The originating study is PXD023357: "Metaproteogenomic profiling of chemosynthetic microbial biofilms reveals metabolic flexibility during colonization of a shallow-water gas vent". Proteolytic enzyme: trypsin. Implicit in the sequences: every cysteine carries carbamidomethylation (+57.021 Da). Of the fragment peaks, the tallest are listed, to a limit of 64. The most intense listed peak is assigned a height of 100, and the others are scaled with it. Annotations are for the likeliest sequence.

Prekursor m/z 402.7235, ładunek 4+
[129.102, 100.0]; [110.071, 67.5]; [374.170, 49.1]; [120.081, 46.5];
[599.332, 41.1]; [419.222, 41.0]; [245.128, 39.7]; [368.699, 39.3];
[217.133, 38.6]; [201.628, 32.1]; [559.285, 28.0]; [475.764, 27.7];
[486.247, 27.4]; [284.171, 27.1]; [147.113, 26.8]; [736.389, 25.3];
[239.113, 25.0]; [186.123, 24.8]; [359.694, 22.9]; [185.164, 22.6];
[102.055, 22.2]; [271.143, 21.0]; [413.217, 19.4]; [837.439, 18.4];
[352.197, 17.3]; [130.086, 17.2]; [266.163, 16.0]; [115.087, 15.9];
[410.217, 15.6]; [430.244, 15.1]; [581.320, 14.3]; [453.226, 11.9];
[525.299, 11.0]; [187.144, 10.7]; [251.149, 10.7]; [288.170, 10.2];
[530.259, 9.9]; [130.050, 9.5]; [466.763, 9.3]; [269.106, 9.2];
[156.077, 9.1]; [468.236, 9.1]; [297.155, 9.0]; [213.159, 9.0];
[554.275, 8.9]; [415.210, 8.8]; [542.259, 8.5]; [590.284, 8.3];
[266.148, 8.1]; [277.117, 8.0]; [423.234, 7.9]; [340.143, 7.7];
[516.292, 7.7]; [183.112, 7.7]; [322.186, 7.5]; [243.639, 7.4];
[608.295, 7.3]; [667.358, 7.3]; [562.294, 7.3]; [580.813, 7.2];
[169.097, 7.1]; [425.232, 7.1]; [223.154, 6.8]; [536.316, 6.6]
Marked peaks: {"y1 +K": 147.113, "y2 +H": 284.171, "y3 +M": 415.210, "y4 +A": 486.247, "y5 +L": 599.332, "y6 +H": 736.389, "y6++": 368.699, "y7 +T": 837.439, "y7++": 419.222, "y8++ +L": 475.764, "y9++ +V": 525.299, "b2 +GK": 186.123, "b4 +PF": 430.244, "b5 +E": 559.285, "y1-H2O": 129.102, "y1-NH3": 130.086, "y2-H2O": 266.163, "y4-H2O": 468.236, "y7-H2O++": 410.217, "y8-H2O++": 466.763, "y9-H2O++": 516.292, "y10-H2O++": 580.813, "b2-NH3": 169.097, "b3-NH3": 266.148, "b4-NH3": 413.217, "b5-NH3": 542.259, "b5-H2O++": 271.143, "internal VL-CO": 185.164, "internal VL": 213.159, "internal PF-CO": 217.133, "internal HL-CO": 223.154, "internal TH": 239.113, "internal PF": 245.128, "internal HL": 251.149, "internal MH": 269.106, "internal FE": 277.117, "internal HLA": 322.186, "internal AMH": 340.143, "internal LTH": 352.197, "internal PFE": 374.170, "internal THLA": 423.234, "internal HLAM": 453.226, "imm. E": 102.055, "imm. H": 110.071, "imm. F": 120.081}
Assignment: GKPFEVLTHLAMHK
Assignment confidence: 0.99
Competing matches: none
Modified residues: none; Theoretical neutral mass: 1606.8654 Da; Error: -0.3 ppm; Neutral mass: 1606.865 Da